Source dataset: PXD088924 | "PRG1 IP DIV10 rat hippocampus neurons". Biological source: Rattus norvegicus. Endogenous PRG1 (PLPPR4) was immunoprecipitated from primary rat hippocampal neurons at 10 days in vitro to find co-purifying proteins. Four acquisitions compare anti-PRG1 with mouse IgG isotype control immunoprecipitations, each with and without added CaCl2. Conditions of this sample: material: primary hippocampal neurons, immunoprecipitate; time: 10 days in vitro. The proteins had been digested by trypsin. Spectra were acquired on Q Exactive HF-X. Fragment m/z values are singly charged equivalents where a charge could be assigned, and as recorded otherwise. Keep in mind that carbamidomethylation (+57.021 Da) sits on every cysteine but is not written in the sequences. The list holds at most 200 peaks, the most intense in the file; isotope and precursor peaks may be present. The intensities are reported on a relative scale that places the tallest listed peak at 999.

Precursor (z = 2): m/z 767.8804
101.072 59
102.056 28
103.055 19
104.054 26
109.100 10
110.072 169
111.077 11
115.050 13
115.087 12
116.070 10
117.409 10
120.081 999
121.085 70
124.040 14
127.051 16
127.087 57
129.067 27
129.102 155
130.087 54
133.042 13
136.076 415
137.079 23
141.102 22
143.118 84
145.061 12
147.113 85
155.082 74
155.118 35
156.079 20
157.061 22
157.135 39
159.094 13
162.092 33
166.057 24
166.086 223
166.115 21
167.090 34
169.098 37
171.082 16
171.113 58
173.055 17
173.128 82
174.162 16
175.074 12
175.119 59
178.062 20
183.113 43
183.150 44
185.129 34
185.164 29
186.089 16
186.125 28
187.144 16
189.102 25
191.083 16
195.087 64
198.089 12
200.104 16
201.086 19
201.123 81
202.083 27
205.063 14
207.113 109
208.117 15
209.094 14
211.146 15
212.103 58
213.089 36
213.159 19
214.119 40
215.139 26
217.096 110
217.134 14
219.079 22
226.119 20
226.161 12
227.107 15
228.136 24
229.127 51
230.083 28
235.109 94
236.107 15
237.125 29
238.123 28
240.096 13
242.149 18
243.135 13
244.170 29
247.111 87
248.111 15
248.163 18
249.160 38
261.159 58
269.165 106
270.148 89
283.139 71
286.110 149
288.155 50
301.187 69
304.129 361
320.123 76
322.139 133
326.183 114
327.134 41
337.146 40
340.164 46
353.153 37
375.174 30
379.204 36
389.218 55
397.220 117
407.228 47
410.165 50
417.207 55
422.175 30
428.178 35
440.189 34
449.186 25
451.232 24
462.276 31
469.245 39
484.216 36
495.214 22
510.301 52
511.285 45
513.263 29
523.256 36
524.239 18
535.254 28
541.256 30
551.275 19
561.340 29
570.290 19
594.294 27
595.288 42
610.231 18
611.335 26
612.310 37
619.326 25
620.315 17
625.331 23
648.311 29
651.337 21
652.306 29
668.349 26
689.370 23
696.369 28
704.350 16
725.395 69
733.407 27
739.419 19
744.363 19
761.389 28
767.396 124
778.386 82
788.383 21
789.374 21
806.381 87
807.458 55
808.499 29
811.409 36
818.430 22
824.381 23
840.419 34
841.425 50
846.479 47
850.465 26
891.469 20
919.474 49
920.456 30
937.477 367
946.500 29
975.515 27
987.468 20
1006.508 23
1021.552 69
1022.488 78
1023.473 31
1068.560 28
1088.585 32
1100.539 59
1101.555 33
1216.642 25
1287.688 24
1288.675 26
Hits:
  FSSLYPDNTLAGHI (prob. 0.99)
Monoisotopic mass: 1533.7464 Da
Explained intensity: 45%
Backbone bonds with an ion: 10 of 13
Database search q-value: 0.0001
Source protein: Lanosterol synthase (Lss, P48450)
Position in protein: 720-733
Organism: Rattus norvegicus
Order not fixed by the main ion series: F1-S2, N8-T9, H13-I14
Marked peaks:
- y2, 269.17
- y3, 326.18
- y4, 397.22
- y5, 510.30
- y7, 725.40
- y8, 840.42
- y9, 937.48
- y9 2+, 469.25
- y10, 1100.54
- b2, 235.11
- b3, 322.14
- y9-H2O, 919.47
- y9-NH3, 920.46
- b2-H2O, 217.10
- b3-H2O, 304.13
- b4-H2O, 417.21
- a2, 207.11
- internal-AG-CO, 101.07
- internal-AG, 129.07
- internal-LA-CO, 157.14
- internal-SL-CO, 173.13
- internal-SL-H2O, 183.11
- internal-LA, 185.13
- internal-TL-CO, 187.14
- internal-GH, 195.09
- internal-SL, 201.12
- internal-PD, 213.09
- internal-TL, 215.14
- internal-LAG, 242.15
- internal-SSL, 288.16
- internal-PDNT, 428.18
- Imm-H, 110.07
- Imm-F, 120.08
- Imm-Y, 136.08
- Imm-H isotope, 111.08
- Imm-F isotope, 121.09
- Imm-Y isotope, 137.08
- a2 isotope, 208.12